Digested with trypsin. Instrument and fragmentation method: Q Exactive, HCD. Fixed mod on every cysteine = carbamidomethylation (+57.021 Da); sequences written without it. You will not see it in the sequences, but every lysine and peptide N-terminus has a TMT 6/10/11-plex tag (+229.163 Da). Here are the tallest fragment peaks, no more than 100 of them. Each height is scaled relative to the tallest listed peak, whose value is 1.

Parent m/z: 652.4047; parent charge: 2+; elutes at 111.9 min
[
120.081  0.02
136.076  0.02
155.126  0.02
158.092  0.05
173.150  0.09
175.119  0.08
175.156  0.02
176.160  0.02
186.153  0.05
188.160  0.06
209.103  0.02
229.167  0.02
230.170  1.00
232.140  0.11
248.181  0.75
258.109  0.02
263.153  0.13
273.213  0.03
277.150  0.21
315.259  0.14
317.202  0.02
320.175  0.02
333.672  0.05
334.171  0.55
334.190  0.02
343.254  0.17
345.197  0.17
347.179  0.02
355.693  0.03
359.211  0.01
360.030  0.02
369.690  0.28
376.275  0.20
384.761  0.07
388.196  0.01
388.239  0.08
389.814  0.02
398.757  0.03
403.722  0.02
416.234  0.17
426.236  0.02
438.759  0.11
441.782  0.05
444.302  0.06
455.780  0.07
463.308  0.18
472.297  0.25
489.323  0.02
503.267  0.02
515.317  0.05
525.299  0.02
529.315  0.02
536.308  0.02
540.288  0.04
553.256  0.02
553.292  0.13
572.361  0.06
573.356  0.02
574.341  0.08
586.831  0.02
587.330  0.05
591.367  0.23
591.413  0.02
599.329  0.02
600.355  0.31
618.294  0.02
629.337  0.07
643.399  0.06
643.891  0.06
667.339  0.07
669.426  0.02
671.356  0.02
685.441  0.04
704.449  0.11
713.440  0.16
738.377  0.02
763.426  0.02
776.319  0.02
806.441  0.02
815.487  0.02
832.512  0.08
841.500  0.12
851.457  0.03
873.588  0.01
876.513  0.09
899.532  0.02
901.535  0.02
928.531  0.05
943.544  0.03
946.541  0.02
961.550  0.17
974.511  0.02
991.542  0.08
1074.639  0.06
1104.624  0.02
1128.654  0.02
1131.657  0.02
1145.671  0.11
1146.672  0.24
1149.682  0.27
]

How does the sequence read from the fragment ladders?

Charge 2+ and m/z 652.4047 put the neutral mass of the precursor at 1302.795 Da.

y fragments, read from the C-terminus, starting with one water and one proton (19.018):
y1 376.275: +357.257 = K(+229.16)
y2 463.308: +87.033 = S
y3 591.367: +128.059 = Q
y4 704.449: +113.082 = L/I
y5 832.512: +128.063 = Q
y6 961.550: +129.038 = E
Going from the last y ion to the whole peptide (MH+): 342.25 = L/I with the terminal +229.16

b ions, from the N-terminus, starting at a proton (1.007):
b1 343.254: +342.247 = L/I with the terminal +229.16
b2 472.297: +129.043 = E
b3 600.355: +128.058 = Q
b4 713.440: +113.085 = L/I
b5 841.500: +128.060 = Q
b6 928.531: +87.031 = S
MH+ less water exceeds the last b ion by 357.26, corresponding to K(+229.16)

Answer: the peptide is LEQIQSK, with calculated mass 1302.791 Da. Caveat: nothing in these steps tells L from I.

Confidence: 0.99
What each peak is: 230.170 (intact tag), 600.355 (b_3), 472.297 (b_2), 591.367 (y_3), 376.275 (y_1), 463.308 (y_2), 961.550 (y_6), 343.254 (b_1), 713.440 (b_4), 315.259 (a_1), 841.500 (b_5), 704.449 (y_4), 574.341 (y_3-NH3), 832.512 (y_5), 572.361 (a_3), 643.891 (precursor-NH3 2+), 643.399 (precursor-H2O 2+), 444.302 (a_2), 928.531 (b_6), 685.441 (a_4), 943.544 (y_6-H2O), 573.356 (y_3-H2O), 815.487 (y_5-NH3)